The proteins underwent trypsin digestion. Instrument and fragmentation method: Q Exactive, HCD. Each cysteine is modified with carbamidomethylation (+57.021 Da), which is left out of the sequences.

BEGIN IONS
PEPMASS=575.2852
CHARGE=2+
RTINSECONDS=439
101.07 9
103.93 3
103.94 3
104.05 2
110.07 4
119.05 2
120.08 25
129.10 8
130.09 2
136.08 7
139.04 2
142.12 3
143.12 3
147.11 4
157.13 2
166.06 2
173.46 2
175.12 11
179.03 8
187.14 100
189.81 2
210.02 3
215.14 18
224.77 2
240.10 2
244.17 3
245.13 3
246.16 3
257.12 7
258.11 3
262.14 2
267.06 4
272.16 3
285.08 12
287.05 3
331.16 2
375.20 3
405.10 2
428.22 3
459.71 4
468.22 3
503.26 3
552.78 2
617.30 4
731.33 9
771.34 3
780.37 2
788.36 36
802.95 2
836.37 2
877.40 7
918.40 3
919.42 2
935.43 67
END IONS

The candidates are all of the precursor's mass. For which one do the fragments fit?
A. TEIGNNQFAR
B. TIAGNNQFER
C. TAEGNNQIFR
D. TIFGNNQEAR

Candidate D: TIFGNNQEAR. b and y ions that find a matching peak: 2 for A, 4 for B, 1 for C and 10 for D.

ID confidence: 0.99
Assignments: 101.07 is imm. Q; 120.08 is imm. F; 175.12 is y1; 187.14 is a2; 215.14 is b2; 240.10 is internal QE-H2O; 246.16 is y2; 258.11 is internal QE; 375.20 is y3; 459.71 is y8-NH3++; 468.22 is y8++; 503.26 is y4; 617.30 is y5; 731.33 is y6; 771.34 is y7-NH3; 788.36 is y7; 918.40 is y8-NH3; 935.43 is y8